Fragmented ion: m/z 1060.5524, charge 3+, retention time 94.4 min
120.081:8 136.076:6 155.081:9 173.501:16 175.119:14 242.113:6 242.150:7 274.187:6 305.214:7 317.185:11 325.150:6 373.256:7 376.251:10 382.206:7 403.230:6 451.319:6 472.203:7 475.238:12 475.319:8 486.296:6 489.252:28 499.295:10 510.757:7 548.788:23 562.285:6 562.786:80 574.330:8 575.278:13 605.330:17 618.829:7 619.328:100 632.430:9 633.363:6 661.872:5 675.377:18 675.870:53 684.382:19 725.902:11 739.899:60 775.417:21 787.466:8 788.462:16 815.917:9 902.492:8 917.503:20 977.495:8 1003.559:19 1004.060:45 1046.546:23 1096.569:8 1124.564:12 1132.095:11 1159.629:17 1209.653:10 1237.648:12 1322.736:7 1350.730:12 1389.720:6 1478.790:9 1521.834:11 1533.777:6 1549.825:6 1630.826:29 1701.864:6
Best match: [+304.2071]-RGDESQFLLQAPGSTELEELTAQVTR
P(correct): 99%
Alternative assignments: -
Calculated monoisotopic mass: 3178.6431 Da
Bonds covered: 16 of 25
Protein: Cilia- and flagella-associated protein 298 (Cfap298, Q5U3Z0)
Position in protein: 8-33
Taxon: Rattus norvegicus
Observed mass: 3178.635 Da
Peaks accounted for:
- b8++, 619.328
- b7++, 562.786
- b10++, 739.899
- b9++, 675.870
- y15, 1630.826
- b6++, 489.252
- y9, 1046.546
- b11++, 775.417
- y8, 917.503
- y6, 675.377
- y10, 1159.629
- y7, 788.462
- y1, 175.119
- b7, 1124.564
- b8, 1237.648
- b9, 1350.730
- b3++, 317.185
- a11, 1521.834
- a8, 1209.653
- y15++, 815.917
- int PG, 155.081
- b10, 1478.790
- b6, 977.495
- a7, 1096.569
- immonium F, 120.081
- y5, 574.330
- intact tag, 305.214
- a9, 1322.736
- int LQ, 242.150
- int PGSTE, 472.203
- b3, 633.363
- y14, 1533.777
- int PGS, 242.113
- y16, 1701.864
- y12, 1389.720
- b11, 1549.825

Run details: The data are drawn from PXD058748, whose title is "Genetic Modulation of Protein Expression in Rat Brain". Sample from Rattus norvegicus. Sample details: material: whole brain. Cleaved with trypsin. Spectra from Orbitrap Fusion, fragmentation method HCD.